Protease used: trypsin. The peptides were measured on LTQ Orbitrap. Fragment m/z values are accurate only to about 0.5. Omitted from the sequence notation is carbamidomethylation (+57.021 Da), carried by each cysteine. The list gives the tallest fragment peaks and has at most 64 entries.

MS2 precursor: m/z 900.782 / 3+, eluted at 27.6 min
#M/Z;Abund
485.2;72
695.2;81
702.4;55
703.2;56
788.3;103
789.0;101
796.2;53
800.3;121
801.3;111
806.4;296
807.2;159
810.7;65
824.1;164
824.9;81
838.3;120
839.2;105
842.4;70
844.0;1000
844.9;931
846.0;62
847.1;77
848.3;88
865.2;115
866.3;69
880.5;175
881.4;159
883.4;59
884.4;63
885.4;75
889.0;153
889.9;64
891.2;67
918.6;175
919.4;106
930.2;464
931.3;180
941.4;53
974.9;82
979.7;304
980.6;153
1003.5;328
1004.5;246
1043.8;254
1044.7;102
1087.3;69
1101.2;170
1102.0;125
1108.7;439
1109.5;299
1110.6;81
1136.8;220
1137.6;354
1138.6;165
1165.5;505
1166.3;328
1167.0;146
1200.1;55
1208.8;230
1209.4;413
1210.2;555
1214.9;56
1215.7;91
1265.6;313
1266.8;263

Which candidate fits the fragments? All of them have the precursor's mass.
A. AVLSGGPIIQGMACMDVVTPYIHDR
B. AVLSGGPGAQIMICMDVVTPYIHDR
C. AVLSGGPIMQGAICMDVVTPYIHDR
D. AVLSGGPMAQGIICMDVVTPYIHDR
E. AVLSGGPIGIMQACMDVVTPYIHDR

E. A count of matched b and y ions gives 13 for A, 10 for B, 11 for C, 10 for D and 15 for E.

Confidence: confident, 99%
Fragment assignments:
m/z 485.2: b6+
m/z 703.2: y5+
m/z 789.0: y13++
m/z 800.3: y6+
m/z 844.0: y23+++ or y14-H2O++
m/z 883.4: y7-H2O+
m/z 884.4: y7-NH3+
m/z 918.6: y15++
m/z 974.9: y16++
m/z 1003.5: y17++
m/z 1108.7: y19++
m/z 1165.5: y21++
m/z 1200.1: y22-H2O++
m/z 1209.4: y22++
m/z 1265.6: y23++